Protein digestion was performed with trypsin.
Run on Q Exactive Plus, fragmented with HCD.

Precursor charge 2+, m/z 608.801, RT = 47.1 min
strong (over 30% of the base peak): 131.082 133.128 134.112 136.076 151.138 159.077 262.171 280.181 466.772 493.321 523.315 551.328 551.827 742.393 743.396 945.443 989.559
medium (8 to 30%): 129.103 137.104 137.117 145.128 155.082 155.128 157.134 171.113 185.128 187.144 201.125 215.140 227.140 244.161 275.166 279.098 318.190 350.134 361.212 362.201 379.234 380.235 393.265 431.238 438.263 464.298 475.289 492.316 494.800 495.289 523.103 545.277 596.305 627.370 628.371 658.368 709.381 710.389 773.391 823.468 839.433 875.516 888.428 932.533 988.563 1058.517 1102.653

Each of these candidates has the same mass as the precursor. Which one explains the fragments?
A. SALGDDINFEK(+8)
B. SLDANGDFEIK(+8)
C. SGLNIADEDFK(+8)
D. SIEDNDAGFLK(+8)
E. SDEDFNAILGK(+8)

Answer: A (SALGDDINFEK(+8)). The counts of b and y ions that match are 9 for A, 2 for B, 1 for C, 3 for D and 1 for E.

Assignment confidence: 99%
What each peak is: 131.082 a2, 137.117 y1-H2O, 155.128 y1, 159.077 b2, 244.161 a3, 431.238 y3, 545.277 y4, 658.368 y5, 773.391 y6, 888.428 y7, 945.443 y8, 1058.517 y9